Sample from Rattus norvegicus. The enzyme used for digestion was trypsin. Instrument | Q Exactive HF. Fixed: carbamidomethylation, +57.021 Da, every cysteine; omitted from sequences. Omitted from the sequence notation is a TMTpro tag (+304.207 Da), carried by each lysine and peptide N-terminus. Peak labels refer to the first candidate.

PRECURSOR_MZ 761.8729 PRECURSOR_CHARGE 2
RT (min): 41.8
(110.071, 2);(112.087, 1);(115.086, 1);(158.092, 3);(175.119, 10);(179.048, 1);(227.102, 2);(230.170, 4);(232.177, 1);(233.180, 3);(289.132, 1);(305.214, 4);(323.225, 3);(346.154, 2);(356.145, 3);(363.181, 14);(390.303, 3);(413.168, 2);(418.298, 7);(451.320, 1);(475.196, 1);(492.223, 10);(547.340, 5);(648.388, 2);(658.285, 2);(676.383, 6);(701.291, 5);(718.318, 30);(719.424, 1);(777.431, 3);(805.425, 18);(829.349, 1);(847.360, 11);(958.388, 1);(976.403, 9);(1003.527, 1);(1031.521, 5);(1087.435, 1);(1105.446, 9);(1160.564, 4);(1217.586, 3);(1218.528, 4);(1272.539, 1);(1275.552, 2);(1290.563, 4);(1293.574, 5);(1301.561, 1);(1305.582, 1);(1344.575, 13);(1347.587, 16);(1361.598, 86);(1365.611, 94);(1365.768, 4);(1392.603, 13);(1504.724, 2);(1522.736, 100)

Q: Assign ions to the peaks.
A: y1 = 175.119 | y3 = 363.181 | y4 = 492.223 | y6 = 718.318 | y7 = 847.360 | y8 = 976.403 | y9 = 1105.446 | b1 = 418.298 | b2 = 547.340 | b3 = 676.383 | b4 = 805.425 | b6 = 1031.521 | b7 = 1160.564 | b8 = 1217.586 | y1-NH3 = 158.092 | y2-NH3 = 289.132 | y3-NH3 = 346.154 | y4-NH3 = 475.196 | y6-NH3 = 701.291 | y7-H2O = 829.349 | y8-H2O = 958.388 | y9-H2O = 1087.435 | a1 = 390.303 | a3 = 648.388 | a4 = 777.431 | a6 = 1003.527 | p = 1522.736 | int. EEP = 356.145 | int. PEEG = 413.168 | imm R-NH3 = 112.087 | intact tag = 305.214

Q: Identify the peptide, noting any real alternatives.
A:
#1 LEEEPEEGMR (almost certain, 99%)

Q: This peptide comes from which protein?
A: Formin 2 (Fmn2, A0A8I6AUE2), residues 362 to 371; it is shared, with other genes numbering 1.